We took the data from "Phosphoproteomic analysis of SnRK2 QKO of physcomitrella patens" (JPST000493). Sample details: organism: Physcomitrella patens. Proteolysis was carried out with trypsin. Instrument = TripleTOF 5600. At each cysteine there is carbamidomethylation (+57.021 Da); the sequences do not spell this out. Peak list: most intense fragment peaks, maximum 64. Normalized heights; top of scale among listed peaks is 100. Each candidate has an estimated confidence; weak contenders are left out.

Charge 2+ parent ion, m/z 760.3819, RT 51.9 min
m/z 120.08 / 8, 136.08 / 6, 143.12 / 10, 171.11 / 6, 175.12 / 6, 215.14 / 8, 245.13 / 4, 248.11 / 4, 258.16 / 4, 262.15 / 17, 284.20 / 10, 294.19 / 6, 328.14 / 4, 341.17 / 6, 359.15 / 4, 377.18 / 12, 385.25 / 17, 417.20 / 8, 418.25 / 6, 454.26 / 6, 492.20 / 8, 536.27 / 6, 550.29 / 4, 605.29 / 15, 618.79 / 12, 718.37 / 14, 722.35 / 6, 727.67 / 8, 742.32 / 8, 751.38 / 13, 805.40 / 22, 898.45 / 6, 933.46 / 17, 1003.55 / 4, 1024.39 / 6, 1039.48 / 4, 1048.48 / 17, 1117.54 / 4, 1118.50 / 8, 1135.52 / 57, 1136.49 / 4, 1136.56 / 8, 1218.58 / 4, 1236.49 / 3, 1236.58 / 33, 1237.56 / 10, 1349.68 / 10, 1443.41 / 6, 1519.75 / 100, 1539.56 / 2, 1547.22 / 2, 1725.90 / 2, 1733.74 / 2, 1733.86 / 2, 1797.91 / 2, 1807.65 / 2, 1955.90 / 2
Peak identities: 175.12 is y1, 262.15 is y2, 377.18 is y3, 492.20 is y4, 605.29 is y5, 718.37 is y6, 805.40 is y7, 933.46 is y8, 1048.48 is y9, 1135.52 is y10, 1236.58 is y11, 618.79 is y11 2+, 284.20 is b3, 385.25 is b4, 245.13 is y2-NH3, 1118.50 is y10-NH3, 1218.58 is y11-H2O, 898.45 is b9-NH3, 143.12 is a2, 751.38 is p-H2O 2+, 1519.75 is p, 417.20 is internal LTSD
Top candidate: GLLTSDQSLLDDSR 99%
Mods: none
Mass error: -2.2 ppm
Share of listed intensity explained: 69%
Backbone bonds with an ion: 11 of 13
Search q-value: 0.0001
Observed mass: 1518.749 Da